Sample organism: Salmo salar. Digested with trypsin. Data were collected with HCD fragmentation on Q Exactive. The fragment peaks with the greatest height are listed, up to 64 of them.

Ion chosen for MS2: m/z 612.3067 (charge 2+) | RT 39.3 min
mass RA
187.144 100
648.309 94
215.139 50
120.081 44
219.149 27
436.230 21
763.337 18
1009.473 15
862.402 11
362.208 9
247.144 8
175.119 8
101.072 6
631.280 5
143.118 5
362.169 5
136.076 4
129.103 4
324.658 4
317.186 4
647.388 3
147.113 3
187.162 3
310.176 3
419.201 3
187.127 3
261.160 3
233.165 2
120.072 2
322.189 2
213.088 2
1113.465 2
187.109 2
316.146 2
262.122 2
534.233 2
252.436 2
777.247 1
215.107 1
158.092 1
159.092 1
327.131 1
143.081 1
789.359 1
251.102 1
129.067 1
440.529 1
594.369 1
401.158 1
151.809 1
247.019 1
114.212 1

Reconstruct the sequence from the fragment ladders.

Neutral mass 1222.599 Da (precursor m/z 612.3067, 2+).

Starting from water plus a proton (19.018), the y series reads from the C-terminus:
y1 175.119: +156.101 = R
y2 322.189: +147.070 = F
y3 436.230: +114.041 = N
y5 648.309: +212.079 = a mass that would fit D + P
y6 763.337: +115.028 = D
y7 862.402: +99.065 = V
y8 1009.473: +147.071 = F
Mass difference, last y ion to MH+: 214.13 = a mass that would fit L/I + T

We read the b series from the N-terminus, starting from a proton (1.007):
b2 215.139: +214.132 = a mass that would fit L/I + T
b3 362.208: +147.069 = F

Sequence with mass gaps: <214.132>FVD<212.079>NFR.

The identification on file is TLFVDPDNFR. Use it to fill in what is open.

- TL: calculated 214.132, observed 214.132
- PD: calculated 212.080, observed 212.079
The peptide's calculated mass is 1222.598 Da.

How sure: 99%
Marked peaks: 175.119: y1; 322.189: y2; 436.230: y3; 648.309: y5; 324.658: y5++; 763.337: y6; 862.402: y7; 1009.473: y8; 215.139: b2; 362.208: b3; 158.092: y1-NH3; 419.201: y3-NH3; 534.233: y4-NH3; 631.280: y5-NH3; 316.146: y5-NH3++; 187.144: a2; 213.088: int(DP); 219.149: int(FV-CO); 233.165: int(LF-CO); 247.144: int(FV); 261.160: int(LF); 327.131: int(PDN); 362.169: int(FVD); 120.081: imm. F